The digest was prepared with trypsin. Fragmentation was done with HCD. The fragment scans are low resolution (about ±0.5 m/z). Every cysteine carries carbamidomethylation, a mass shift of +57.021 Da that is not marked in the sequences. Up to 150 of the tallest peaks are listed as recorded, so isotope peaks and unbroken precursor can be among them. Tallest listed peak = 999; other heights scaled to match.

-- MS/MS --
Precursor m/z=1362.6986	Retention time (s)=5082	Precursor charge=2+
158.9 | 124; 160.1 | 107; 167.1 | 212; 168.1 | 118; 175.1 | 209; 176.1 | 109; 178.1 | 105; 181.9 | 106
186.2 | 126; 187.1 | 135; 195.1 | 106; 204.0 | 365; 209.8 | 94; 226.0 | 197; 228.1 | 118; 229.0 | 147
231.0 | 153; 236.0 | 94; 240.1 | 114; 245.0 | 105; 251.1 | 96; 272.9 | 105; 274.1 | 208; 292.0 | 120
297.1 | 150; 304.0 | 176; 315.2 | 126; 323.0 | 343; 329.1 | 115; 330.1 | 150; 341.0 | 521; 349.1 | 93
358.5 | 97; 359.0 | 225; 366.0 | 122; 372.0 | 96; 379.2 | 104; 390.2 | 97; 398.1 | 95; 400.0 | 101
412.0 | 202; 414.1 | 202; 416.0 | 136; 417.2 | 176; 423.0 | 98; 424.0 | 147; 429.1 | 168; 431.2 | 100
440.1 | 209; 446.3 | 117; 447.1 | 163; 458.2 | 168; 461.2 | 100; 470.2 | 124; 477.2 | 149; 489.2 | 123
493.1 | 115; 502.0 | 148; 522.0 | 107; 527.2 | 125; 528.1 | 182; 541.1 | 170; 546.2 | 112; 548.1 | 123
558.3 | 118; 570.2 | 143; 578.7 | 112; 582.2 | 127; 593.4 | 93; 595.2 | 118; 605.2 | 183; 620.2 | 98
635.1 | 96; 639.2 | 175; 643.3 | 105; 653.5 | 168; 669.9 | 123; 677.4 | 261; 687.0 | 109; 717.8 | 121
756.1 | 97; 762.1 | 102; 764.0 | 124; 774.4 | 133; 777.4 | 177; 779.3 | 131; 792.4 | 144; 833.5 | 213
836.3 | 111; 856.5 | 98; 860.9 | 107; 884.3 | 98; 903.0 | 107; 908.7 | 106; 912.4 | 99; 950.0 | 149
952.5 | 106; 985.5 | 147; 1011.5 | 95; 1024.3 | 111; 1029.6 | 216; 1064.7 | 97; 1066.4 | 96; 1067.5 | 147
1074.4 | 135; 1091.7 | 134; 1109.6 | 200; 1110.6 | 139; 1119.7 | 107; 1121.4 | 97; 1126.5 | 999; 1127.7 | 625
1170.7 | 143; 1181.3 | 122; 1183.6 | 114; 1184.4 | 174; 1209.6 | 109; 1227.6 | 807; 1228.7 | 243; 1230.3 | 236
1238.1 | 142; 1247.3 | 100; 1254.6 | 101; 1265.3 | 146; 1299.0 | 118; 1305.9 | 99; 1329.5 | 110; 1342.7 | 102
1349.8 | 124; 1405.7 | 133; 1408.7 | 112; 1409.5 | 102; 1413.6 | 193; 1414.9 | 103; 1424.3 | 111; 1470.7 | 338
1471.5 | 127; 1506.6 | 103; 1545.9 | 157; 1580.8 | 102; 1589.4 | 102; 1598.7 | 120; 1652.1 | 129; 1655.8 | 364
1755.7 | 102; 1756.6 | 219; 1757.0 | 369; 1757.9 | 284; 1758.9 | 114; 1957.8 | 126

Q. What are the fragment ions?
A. [(175.1, "y1+"), (231.0, "b2+"), (304.0, "y2+"), (341.0, "b3-H2O+"), (359.0, "b3+"), (417.2, "y3+"), (440.1, "b4-H2O+"), (458.2, "b4+"), (605.2, "b5+"), (677.4, "y5+"), (833.5, "y7+"), (1029.6, "y9+"), (1109.6, "y10-NH3+"), (1110.6, "y10-NH3+ 13C"), (1126.5, "y10+ or b10+"), (1183.6, "y22++"), (1209.6, "y11-H2O+"), (1227.6, "y11+"), (1228.7, "y11+ 13C"), (1254.6, "b11+"), (1342.7, "y12+"), (1470.7, "y14+"), (1580.8, "y15-H2O+ or b15-H2O+"), (1598.7, "b15+"), (1655.8, "y16+"), (1757.0, "y17+"), (1757.9, "y17+ 13C")]

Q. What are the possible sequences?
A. ETQVFYSITGQGADTPPVGVFIIER
ID confidence: 0.99